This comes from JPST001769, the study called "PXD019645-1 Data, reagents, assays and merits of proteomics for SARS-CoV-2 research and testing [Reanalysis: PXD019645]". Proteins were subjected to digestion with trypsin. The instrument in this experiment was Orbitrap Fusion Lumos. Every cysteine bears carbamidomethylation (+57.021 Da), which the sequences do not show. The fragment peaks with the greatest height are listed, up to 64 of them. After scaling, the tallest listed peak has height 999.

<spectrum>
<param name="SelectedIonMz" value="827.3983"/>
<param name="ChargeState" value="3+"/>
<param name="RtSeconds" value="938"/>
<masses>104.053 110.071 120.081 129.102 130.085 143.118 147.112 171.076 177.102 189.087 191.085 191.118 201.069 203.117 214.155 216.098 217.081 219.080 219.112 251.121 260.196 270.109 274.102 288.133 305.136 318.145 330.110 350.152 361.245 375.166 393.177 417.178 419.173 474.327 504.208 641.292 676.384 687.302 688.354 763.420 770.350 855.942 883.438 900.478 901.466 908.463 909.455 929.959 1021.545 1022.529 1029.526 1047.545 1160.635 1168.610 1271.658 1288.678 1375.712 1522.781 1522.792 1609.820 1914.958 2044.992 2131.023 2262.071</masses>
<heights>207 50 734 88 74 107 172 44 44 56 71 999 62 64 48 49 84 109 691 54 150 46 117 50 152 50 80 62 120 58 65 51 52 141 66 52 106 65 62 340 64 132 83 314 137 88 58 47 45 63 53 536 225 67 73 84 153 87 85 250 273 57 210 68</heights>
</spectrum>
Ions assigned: 104.053 -> imm M; 110.071 -> imm H; 120.081 -> imm F; 129.102 -> y1-H2O; 130.085 -> y1-NH3; 147.112 -> y1; 171.076 -> internal TS-H2O; 189.087 -> internal TS; 191.085 -> internal MS-CO; 191.118 -> a2; 201.069 -> internal MS-H2O; 216.098 -> internal SQ; 217.081 -> internal SE; 219.080 -> internal MS; 219.112 -> b2; 260.196 -> y2; 274.102 -> internal SEG; 350.152 -> b3; 361.245 -> y3; 393.177 -> internal GFTS; 419.173 -> b4-H2O; 474.327 -> y4; 676.384 -> y6; 688.354 -> y12²⁺; 763.420 -> y7; 855.942 -> y15²⁺; 883.438 -> y8-NH3; 900.478 -> y8; 1029.526 -> y9-H2O; 1047.545 -> y9; 1160.635 -> y10; 1271.658 -> y11-NH3; 1288.678 -> y11; 1375.712 -> y12; 1522.792 -> y13; 1609.820 -> y14; 1914.958 -> y17; 2131.023 -> y19; 2262.071 -> y20
Top hit: AFMSEGFTSFSQIFHSSDLTIK (0.99)
Modifications: none
Chemical formula: C113H166N26O35S
Calculated monoisotopic mass: 2479.1730 Da
Share of listed intensity explained: 81%
Measured neutral mass: 2479.173 Da